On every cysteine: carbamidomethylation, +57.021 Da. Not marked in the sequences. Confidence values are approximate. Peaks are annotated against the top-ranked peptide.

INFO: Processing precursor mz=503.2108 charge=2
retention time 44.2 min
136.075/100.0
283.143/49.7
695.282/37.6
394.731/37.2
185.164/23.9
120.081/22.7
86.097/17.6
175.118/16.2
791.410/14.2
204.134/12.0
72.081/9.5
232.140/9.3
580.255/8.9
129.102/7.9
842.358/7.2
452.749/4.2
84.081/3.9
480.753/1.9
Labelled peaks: imm(K-NH3) = 84.081 | imm(F) = 120.081 | y1-H2O = 129.102 | imm(Y) = 136.075 | y2 = 204.134 | a2 = 283.143 | y6 = 580.255 | y7 = 695.282 | y8 = 842.358
Interpretation: YFDSSSDGK
Probability correct: 99%
Modifications: none
Elemental formula: C43H60N10O18
Monoisotopic mass: 1004.4087 Da
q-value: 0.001
Source protein: Outer-membrane porin E (oprE, Q88R99)
Residues: 249-257
Measured neutral mass: 1004.407 Da
Residues the ladder does not order: S4-D7, G8-K9

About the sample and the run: The analysed material came from Pseudomonas putida KT2440. Conditions of this sample: strain: PaW85 (KT2440 isogenic); material: whole cells; genotype: rluA deletion; medium: M9 glucose + casamino acids; time: mid-log phase. The enzyme used for digestion was trypsin. Analysis was carried out on LTQ Orbitrap XL.